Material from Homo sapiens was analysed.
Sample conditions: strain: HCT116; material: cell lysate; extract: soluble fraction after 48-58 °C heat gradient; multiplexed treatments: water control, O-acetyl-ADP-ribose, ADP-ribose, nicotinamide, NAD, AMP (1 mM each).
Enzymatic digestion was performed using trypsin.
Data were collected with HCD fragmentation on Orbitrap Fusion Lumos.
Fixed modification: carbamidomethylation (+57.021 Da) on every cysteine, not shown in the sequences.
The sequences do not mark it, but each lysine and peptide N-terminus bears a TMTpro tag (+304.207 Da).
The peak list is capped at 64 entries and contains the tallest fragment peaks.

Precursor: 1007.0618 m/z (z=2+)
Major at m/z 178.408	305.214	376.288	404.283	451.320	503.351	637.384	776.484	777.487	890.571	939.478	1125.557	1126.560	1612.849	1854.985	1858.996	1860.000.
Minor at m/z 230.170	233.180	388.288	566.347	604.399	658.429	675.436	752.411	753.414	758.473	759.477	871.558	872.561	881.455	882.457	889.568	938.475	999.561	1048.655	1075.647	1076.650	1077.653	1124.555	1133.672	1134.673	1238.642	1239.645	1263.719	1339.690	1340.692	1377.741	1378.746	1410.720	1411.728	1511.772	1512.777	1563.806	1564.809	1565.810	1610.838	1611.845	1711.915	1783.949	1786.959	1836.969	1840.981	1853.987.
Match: VVTATLWGEDADK, confident, 99%
PTMs: only the fixed ones; Theoretical neutral mass: 2012.1076 Da; Matched intensity: 36%; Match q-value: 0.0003; Protein match: Replication protein A 70 kDa DNA-binding subunit (RPA1, P27694); Position in protein: 355-367; Organism: Homo sapiens; Measured neutral mass: 2012.109 Da; Order not fixed by the main ion series: none
Assigned peaks:
| m/z | ion |
|---|---|
| 305.214 | cleaved tag |
| 376.288 | a1 |
| 404.283 | b1 |
| 451.320 | y1 |
| 503.351 | b2 |
| 566.347 | y2 |
| 604.399 | b3 |
| 637.384 | y3 |
| 675.436 | b4 |
| 752.411 | y4 |
| 758.473 | b5-H2O |
| 776.484 | b5 |
| 871.558 | b6-H2O |
| 881.455 | y5 |
| 889.568 | b6 |
| 938.475 | y6 |
| 1075.647 | b7 |
| 1124.555 | y7 |